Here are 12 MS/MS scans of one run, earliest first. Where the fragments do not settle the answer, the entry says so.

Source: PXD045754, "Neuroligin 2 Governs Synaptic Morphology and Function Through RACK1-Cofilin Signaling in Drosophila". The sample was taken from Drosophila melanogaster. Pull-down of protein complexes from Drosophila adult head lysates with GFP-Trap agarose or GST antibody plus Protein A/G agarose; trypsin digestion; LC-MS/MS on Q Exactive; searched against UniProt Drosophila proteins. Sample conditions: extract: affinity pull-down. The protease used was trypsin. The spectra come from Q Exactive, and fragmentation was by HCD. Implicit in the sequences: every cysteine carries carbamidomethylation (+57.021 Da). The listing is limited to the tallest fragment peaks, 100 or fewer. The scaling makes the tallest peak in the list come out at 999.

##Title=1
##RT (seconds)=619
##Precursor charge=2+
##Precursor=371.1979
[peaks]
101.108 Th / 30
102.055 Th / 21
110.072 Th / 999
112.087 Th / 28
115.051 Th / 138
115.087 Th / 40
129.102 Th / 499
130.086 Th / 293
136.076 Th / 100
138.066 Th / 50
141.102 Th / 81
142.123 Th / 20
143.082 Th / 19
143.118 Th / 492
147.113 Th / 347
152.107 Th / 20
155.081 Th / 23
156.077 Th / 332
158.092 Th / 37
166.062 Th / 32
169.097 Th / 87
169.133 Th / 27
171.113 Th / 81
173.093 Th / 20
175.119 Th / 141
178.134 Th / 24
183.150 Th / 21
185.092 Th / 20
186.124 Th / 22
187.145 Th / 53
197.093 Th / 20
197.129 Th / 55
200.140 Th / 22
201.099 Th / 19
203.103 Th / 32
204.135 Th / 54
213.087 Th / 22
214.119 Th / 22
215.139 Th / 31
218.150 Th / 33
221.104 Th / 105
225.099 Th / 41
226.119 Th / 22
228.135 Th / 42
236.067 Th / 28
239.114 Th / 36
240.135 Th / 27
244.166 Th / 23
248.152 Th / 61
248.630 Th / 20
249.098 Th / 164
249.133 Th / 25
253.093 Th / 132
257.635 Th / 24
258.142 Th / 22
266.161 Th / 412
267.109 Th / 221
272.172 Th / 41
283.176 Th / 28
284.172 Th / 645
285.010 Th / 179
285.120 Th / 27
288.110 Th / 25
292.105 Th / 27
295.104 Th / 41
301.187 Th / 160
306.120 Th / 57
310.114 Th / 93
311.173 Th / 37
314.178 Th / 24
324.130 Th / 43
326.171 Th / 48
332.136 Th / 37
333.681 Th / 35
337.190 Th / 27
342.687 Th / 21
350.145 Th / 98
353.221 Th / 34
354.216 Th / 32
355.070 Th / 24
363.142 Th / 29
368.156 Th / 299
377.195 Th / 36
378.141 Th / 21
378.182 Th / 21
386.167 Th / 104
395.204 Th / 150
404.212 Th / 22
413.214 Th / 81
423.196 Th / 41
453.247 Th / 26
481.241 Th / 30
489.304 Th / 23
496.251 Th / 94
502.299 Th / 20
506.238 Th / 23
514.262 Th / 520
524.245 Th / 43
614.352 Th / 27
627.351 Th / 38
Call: GGLTEHK - 90%
Formula: C31H52N10O11
Peak identities: 147.11: y1 | 284.17: y2 | 413.21: y3 | 514.26: y4 | 257.64: y4^2+ | 627.35: y5 | 314.18: y5^2+ | 342.69: y6^2+ | 115.05: b2 | 228.14: b3 | 129.10: y1-H2O | 130.09: y1-NH3 | 266.16: y2-H2O | 395.20: y3-H2O | 496.25: y4-H2O | 248.63: y4-H2O^2+ | 333.68: y6-H2O^2+ | 311.17: b4-H2O | 200.14: a3 | 350.15: int. TEH-H2O | 368.16: int. TEH | 481.24: int. LTEH | 101.11: K immonium | 102.06: E immonium | 110.07: H immonium

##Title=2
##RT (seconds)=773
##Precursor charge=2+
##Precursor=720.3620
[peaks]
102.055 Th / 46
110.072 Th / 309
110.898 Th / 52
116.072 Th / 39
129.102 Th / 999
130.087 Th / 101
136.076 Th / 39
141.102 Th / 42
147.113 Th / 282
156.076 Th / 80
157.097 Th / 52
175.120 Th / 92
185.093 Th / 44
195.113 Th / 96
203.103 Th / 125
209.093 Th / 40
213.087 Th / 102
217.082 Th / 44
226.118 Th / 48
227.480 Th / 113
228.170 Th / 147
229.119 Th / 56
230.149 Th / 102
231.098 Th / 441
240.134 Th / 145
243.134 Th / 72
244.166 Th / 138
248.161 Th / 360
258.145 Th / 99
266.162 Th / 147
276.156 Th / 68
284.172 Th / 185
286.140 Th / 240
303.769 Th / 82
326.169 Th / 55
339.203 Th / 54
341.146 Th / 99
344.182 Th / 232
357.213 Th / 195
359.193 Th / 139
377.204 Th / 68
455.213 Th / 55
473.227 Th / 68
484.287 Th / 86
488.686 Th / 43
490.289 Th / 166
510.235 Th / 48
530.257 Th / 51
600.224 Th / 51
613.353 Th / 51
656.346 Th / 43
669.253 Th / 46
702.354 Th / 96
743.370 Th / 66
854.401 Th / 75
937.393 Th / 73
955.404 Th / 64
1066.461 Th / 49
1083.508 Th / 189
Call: VKEPDQSGDSIHK - 95%
Formula: C60H98N18O23
Peak identities: 147.11: y1 | 284.17: y2 | 484.29: y4 | 743.37: y7 | 1083.51: y10 | 228.17: b2 | 357.21: b3 | 129.10: y1-H2O | 130.09: y1-NH3 | 266.16: y2-H2O | 854.40: y8-NH3 | 339.20: b3-H2O | 341.15: int. PDQ | 600.22: int. PDQSGD | 102.06: E immonium | 110.07: H immonium

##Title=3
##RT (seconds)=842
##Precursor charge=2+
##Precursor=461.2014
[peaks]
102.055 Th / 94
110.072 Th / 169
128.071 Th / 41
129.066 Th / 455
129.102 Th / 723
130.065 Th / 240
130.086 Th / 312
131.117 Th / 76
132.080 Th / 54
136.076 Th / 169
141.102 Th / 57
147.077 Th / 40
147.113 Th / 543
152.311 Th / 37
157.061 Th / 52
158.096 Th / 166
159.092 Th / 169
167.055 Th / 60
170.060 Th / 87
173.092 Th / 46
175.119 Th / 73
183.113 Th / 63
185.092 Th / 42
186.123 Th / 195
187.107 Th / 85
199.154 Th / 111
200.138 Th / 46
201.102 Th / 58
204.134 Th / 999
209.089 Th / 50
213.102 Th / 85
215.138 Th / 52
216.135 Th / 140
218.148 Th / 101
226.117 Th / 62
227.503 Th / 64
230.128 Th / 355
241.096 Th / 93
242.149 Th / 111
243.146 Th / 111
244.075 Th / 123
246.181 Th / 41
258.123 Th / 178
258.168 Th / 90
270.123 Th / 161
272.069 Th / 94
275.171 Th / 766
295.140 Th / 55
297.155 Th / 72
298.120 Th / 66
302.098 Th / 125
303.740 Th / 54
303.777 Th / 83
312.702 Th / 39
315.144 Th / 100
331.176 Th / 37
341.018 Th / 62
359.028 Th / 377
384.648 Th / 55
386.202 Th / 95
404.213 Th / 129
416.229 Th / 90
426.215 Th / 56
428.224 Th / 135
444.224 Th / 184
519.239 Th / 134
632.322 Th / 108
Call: ECLDEGAK - 98%
Formula: C36H60N10O16S
Peak identities: 147.11: y1 | 218.15: y2 | 275.17: y3 | 404.21: y4 | 519.24: y5 | 632.32: y6 | 129.10: y1-H2O | 130.09: y1-NH3 | 200.14: y2-H2O | 386.20: y4-H2O | 272.07: b2-H2O | 102.06: a1 | 302.10: int. DEG

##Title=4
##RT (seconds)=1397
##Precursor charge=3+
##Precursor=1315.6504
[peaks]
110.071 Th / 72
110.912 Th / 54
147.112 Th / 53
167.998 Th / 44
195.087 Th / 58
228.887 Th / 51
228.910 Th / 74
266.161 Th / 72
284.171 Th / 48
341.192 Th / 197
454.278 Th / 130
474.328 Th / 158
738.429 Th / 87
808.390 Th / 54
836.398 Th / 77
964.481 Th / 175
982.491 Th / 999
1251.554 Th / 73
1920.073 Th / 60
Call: none found

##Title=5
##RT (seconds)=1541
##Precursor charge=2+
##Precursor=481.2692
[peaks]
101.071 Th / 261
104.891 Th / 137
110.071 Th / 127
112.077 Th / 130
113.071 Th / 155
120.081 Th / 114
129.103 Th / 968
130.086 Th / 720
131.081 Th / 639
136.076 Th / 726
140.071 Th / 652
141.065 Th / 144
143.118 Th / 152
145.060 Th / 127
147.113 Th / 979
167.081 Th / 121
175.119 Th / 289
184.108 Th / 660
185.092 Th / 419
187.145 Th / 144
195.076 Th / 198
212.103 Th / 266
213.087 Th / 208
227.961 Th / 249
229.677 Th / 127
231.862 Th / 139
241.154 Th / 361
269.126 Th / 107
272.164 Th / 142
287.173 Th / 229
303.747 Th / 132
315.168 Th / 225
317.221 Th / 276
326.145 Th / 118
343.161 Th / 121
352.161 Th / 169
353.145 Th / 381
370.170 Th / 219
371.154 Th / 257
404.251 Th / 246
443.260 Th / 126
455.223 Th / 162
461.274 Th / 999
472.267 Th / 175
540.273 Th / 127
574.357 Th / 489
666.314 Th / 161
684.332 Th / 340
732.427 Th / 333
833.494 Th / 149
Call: QTGTLGSGIK - 98%
Formula: C40H72N12O15
Peak identities: 147.11: y1 | 317.22: y3 | 404.25: y4 | 461.27: y5 | 574.36: y6 | 732.43: y8 | 129.10: y1-H2O | 130.09: y1-NH3 | 443.26: y5-H2O | 212.10: b2-H2O | 213.09: b2-NH3 | 269.13: b3-H2O | 370.17: b4-H2O | 371.15: b4-NH3 | 684.33: b8-H2O | 101.07: a1 | 472.27: p-H2O^2+ | 145.06: int. GS | 315.17: int. LGSG

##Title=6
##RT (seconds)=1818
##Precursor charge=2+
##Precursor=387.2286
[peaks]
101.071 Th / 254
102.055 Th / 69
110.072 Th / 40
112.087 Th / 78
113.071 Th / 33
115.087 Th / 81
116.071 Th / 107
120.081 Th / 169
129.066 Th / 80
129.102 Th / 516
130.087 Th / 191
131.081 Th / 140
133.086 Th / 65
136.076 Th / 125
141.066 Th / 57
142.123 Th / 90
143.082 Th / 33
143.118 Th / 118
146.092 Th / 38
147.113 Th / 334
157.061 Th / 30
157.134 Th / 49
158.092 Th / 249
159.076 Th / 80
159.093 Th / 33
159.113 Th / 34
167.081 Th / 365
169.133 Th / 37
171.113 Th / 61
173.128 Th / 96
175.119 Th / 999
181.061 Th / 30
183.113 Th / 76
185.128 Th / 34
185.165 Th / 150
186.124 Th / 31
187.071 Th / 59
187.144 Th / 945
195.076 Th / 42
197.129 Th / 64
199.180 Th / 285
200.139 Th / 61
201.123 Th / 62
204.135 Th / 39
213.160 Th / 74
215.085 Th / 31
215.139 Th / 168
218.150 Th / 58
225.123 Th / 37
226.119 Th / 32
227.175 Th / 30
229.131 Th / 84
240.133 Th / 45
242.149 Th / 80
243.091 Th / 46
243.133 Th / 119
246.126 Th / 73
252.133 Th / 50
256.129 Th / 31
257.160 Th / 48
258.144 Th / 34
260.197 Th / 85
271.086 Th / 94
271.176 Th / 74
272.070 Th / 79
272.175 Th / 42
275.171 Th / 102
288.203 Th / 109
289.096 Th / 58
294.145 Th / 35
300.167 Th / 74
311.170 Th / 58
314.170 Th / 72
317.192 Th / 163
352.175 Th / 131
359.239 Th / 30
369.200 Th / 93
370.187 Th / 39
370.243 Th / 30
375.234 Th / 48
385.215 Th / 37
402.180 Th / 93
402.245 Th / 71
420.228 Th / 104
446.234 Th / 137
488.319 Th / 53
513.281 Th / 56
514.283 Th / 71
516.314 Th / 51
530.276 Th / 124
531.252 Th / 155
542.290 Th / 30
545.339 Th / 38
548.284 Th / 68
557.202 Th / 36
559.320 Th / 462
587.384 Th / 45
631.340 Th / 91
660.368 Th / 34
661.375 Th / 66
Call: TILEAAR - 55%; or none of these - 45%
Peak identities: 175.12: y1 | 317.19: y3 | 446.23: y4 | 559.32: y5 | 215.14: b2 | 158.09: y1-NH3 | 229.13: y2-NH3 | 300.17: y3-NH3 | 542.29: y5-NH3 | 197.13: b2-H2O | 187.14: a2 | 314.17: int. LEA | 102.06: E immonium | 112.09: R-NH3 immonium | 159.09: y1-NH3 isotope

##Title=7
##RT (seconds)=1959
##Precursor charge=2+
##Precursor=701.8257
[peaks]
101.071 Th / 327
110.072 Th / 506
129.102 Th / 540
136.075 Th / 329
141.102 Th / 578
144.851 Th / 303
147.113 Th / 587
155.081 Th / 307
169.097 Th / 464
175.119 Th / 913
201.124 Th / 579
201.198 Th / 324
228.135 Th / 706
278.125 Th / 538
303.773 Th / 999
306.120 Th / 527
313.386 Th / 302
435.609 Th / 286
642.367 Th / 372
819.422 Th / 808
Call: none found

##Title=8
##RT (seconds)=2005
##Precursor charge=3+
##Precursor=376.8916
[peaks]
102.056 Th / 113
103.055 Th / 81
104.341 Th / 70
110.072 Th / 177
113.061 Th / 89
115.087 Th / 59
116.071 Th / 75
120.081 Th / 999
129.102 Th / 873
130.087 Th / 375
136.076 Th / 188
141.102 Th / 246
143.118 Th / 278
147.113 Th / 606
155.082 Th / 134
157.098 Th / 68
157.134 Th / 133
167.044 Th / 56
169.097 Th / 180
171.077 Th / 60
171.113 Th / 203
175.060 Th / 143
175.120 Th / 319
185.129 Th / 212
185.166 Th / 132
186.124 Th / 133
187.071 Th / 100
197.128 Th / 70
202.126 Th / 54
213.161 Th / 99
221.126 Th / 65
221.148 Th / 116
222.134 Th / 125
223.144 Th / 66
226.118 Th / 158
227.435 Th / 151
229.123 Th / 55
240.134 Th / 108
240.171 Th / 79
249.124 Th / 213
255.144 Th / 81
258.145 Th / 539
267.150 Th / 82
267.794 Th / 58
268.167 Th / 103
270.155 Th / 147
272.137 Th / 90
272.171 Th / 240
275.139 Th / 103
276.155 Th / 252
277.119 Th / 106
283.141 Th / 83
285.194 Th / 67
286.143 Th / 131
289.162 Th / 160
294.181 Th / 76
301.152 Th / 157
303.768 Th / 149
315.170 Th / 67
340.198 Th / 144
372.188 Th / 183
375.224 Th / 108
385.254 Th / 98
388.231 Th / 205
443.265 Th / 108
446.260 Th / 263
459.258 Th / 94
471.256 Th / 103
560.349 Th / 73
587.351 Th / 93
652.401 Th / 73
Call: GKDAVVLAVEK - 99%
Formula: C50H89N13O16
Peak identities: 147.11: y1 | 276.16: y2 | 375.22: y3 | 446.26: y4 | 186.12: b2 | 301.15: b3 | 372.19: b4 | 471.26: b5 | 129.10: y1-H2O | 130.09: y1-NH3 | 258.15: y2-H2O | 169.10: b2-NH3 | 283.14: b3-H2O | 443.27: a5 | 102.06: E immonium

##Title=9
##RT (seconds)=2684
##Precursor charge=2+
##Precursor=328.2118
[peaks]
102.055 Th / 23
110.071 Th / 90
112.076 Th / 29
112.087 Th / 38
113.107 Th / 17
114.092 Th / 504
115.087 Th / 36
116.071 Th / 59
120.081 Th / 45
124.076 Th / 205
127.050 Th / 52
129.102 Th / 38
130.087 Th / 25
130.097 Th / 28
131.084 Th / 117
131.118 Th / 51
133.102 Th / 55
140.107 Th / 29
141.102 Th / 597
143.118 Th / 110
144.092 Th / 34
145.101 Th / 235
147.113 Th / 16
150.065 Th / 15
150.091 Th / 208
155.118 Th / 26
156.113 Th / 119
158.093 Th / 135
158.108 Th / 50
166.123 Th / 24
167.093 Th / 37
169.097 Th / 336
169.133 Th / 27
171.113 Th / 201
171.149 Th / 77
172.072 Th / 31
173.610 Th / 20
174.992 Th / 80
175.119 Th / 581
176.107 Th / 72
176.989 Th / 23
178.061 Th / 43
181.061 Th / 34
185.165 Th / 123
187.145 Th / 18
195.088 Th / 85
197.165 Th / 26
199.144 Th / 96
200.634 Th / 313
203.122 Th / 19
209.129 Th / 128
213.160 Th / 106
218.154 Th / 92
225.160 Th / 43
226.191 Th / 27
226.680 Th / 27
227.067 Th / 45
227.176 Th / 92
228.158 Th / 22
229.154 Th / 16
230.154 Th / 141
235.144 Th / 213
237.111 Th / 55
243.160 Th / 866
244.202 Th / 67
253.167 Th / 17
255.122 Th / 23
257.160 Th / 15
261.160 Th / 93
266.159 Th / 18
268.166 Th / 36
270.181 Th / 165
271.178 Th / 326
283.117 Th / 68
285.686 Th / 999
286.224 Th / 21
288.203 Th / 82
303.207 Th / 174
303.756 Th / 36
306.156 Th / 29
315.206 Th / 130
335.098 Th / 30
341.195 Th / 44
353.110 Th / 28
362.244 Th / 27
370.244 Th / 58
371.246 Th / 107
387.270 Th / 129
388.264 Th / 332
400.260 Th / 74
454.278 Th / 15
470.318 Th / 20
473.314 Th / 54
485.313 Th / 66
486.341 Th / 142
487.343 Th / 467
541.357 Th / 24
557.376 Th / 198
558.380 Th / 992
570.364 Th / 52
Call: unassigned

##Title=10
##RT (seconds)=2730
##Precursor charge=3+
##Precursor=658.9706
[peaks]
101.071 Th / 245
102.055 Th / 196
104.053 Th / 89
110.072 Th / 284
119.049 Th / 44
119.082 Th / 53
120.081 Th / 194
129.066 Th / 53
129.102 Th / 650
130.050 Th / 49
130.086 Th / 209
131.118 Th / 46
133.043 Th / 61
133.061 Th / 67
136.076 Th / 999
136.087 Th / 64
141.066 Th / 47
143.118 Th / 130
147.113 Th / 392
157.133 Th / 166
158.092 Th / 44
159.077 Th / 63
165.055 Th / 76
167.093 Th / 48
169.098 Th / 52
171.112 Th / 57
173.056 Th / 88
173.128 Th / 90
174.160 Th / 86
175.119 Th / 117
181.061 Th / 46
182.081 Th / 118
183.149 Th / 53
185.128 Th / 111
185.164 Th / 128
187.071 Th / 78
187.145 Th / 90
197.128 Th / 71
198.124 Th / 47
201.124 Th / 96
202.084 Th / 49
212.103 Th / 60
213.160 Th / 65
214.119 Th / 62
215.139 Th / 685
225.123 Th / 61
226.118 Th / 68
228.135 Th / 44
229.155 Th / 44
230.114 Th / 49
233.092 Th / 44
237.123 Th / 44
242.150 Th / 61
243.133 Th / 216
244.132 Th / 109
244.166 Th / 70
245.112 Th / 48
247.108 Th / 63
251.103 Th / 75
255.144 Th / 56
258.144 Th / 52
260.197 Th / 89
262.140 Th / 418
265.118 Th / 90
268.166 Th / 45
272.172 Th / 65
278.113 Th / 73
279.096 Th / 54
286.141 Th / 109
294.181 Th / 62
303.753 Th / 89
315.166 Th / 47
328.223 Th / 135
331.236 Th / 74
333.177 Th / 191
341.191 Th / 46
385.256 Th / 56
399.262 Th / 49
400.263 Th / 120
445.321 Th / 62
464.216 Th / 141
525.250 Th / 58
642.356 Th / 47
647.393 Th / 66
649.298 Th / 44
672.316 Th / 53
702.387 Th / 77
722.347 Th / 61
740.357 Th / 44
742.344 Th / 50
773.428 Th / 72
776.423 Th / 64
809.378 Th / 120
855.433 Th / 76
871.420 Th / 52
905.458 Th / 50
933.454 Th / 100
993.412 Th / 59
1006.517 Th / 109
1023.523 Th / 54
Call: not identified

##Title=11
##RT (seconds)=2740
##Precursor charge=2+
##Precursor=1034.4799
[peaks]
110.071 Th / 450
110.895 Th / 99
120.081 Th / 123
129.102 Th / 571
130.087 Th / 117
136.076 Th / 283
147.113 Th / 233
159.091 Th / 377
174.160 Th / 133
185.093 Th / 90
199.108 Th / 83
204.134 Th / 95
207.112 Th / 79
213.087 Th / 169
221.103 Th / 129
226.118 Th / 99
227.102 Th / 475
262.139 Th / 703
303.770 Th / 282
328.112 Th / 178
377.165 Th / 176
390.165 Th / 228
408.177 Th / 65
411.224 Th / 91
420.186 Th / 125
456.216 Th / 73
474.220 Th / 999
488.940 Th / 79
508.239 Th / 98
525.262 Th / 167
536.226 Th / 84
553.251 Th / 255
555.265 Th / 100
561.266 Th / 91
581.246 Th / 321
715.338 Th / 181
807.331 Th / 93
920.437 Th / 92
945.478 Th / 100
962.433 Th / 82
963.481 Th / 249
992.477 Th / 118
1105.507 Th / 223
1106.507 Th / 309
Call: unknown

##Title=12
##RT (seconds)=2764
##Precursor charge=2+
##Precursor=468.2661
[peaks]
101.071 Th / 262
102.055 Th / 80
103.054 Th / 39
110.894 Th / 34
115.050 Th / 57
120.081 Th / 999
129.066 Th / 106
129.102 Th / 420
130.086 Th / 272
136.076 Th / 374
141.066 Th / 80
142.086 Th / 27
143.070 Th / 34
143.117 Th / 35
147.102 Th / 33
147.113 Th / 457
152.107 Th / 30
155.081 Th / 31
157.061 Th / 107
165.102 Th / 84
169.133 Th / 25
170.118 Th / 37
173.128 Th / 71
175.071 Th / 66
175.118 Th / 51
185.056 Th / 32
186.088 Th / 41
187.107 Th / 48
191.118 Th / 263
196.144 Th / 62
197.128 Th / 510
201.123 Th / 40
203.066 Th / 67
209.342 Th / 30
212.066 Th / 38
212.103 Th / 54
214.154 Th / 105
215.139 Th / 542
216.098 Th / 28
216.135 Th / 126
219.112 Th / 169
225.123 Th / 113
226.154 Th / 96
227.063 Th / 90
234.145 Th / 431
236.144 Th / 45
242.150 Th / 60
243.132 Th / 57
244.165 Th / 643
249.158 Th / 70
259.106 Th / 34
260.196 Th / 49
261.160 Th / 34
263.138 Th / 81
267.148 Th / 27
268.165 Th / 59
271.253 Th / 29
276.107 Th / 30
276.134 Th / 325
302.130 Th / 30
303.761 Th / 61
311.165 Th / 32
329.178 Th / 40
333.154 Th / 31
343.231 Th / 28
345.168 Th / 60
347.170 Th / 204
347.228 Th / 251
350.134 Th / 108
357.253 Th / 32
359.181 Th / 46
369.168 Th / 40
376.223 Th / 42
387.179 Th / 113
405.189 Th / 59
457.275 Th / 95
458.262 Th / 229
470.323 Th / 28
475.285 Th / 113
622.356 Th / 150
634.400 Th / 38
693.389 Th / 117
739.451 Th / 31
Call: ELAFQISK - 90%
Formula: C43H70N10O13
Peak identities: 147.11: y1 | 234.15: y2 | 347.23: y3 | 475.29: y4 | 622.36: y5 | 693.39: y6 | 243.13: b2 | 129.10: y1-H2O | 130.09: y1-NH3 | 216.14: y2-H2O | 457.28: y4-H2O | 458.26: y4-NH3 | 225.12: b2-H2O | 102.06: a1 | 215.14: a2 | 329.18: int. QIS | 347.17: int. AFQ | 101.07: Q immonium | 120.08: F immonium